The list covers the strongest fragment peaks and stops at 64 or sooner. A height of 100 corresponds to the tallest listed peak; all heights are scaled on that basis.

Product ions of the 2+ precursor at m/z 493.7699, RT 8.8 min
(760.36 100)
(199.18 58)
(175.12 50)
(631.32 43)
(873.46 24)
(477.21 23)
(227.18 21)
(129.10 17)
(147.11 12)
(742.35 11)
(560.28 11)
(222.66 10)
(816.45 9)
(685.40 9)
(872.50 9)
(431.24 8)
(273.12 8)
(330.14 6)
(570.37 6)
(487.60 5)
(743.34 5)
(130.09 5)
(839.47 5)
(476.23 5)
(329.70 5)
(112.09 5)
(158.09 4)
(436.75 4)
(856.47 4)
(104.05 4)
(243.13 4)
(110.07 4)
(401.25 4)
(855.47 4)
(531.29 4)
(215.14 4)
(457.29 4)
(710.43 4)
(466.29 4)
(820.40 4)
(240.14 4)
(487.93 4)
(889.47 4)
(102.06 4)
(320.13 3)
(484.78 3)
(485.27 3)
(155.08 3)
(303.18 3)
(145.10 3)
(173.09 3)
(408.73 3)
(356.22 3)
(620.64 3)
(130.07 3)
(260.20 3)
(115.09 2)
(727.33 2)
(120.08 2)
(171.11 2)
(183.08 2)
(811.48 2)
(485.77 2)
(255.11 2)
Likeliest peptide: LLEAEQQR [0.99]
Modified residues: none
Elemental formula: C41H71N13O15
Calculated mass: 985.5193 Da
Intensity explained: 60%
Source protein: Antitoxin (DEACI_2872, A0A8S0W8Y7)
Taxon: Acididesulfobacillus acetoxydans
Order not fixed by the main ion series: none
Fragment assignments: 175.12 y1+; 303.18 y2+; 431.24 y3+; 560.28 y4+; 631.32 y5+; 760.36 y6+; 873.46 y7+; 227.18 b2+; 356.22 b3+; 158.09 y1-NH3+; 742.35 y6-H2O+; 743.34 y6-NH3+; 199.18 a2+; 215.14 internal LE-CO; 243.13 internal LE; 102.06 imm E; 112.09 imm R-NH3

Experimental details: Sample species: Acididesulfobacillus acetoxydans. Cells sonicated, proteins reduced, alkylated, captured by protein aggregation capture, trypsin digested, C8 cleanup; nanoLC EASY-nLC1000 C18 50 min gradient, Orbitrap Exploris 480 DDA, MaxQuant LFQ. Recorded for this sample: strain: DSM 29876; material: cells; medium: anoxic basal medium with glycerol and yeast extract; time: mid-exponential phase; treatment: nitrate as electron acceptor (20 mM nitrate). Proteins were digested with trypsin. MS2 spectra: HCD, acquired on Orbitrap Exploris 480.